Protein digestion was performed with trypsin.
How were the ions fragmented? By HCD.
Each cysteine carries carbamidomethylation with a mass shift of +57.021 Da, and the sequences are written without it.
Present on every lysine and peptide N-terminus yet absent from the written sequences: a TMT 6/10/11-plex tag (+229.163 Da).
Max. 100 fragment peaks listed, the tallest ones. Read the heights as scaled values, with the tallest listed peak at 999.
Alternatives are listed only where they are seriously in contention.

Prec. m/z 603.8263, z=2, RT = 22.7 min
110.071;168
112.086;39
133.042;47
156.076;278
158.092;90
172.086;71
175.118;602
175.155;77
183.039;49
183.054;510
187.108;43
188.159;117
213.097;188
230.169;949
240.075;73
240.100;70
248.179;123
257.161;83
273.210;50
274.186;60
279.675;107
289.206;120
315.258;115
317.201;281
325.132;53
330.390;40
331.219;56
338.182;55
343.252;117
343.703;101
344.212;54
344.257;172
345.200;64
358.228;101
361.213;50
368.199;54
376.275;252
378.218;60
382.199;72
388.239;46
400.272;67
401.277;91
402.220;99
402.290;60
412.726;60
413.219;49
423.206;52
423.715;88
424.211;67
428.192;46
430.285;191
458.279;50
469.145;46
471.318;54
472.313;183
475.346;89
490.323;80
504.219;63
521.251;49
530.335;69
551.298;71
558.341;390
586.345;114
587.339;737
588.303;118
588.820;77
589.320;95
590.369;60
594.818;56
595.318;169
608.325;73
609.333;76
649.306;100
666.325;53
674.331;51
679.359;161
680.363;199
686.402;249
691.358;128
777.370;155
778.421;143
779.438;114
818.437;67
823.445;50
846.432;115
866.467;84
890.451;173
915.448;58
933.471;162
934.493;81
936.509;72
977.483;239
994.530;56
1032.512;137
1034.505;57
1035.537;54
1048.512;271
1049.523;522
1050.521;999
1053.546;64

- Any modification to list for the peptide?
  No, there is none to report.

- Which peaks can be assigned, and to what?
  - y1 +R, 175.12
- y2 +V, 274.19
- y3 +S, 361.21
- y4 +C, 521.25
- y5 +Q, 649.31
- y6 +Q, 777.37
- y7 +I, 890.45
- b1 +S, 317.20
- b2 +I, 430.29
- b3 +Q, 558.34
- b4 +Q, 686.40
- b5 +C, 846.43
- b6 +S, 933.47
- y1-NH3, 158.09
- y2-NH3, 257.16
- y4-NH3, 504.22
- b6-H2O, 915.45
- a1, 289.21
- a2, 402.29
- a5, 818.44
- prec-H2O^2, 594.82
- prec-NH3^2, 595.32
- imm. R-NH3, 112.09
- imm. C(cam), 133.04
- tag ion, 230.17

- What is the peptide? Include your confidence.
  SIQQCSVR [99%]

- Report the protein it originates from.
  Fibrillin-2 (FBN2, P35556, Homo sapiens), residues 145 to 152 (shared; other genes: 1).

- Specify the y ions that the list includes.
  y1, y2, y3, y4, y5, y6 and y7.

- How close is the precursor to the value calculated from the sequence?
  Theoretical m/z 603.8267; mass error -0.7 ppm.

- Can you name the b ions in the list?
  b1, b2, b3, b4, b5 and b6.